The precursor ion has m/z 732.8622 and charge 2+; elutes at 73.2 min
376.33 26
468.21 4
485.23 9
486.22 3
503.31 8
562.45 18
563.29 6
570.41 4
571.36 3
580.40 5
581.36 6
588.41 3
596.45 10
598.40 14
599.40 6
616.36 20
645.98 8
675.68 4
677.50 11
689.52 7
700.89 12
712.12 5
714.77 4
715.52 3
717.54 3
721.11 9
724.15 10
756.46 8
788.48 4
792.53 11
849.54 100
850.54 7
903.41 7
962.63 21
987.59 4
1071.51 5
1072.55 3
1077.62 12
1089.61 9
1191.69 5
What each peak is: 376.33 is y1; 562.45 is y2; 677.50 is y3; 792.53 is y4; 849.54 is y5; 962.63 is y6; 1077.62 is y7; 1191.69 is y8; 596.45 is y8²⁺; 645.98 is y9²⁺; 689.52 is y10²⁺; 503.31 is b5; 616.36 is b6; 788.48 is b8; 903.41 is b9; 1089.61 is b10; 485.23 is b5-H2O; 598.40 is b6-H2O; 1071.51 is b10-H2O; 588.41 is a6; 724.15 is prec-H2O²⁺; 563.29 is y2 M+1; 850.54 is y5 M+1
ID: SSVNDIGDDWK[TMT6plex] (almost certain, 99%)
Formula: C60[13C]4H98N15[15N]O23 | Calculated monoisotopic mass: 1463.7095 Da | Mass error: +0.2 ppm | Share of listed intensity explained: 79% | Protein match: Avidin (AVD, P02701) | Residues: 125-135 | Organism: Gallus gallus | Measured neutral mass: 1463.710 Da | Order not fixed by the main ion series: none

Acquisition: Material from Mus musculus was analysed. Sample conditions: strain: RAW 264.7; material: macrophage cells; extract: streptavidin enrichment of probe-crosslinked proteins. The proteins had been digested by trypsin. MS/MS fragmentation: CID. Fragment tolerance: 0.5 m/z.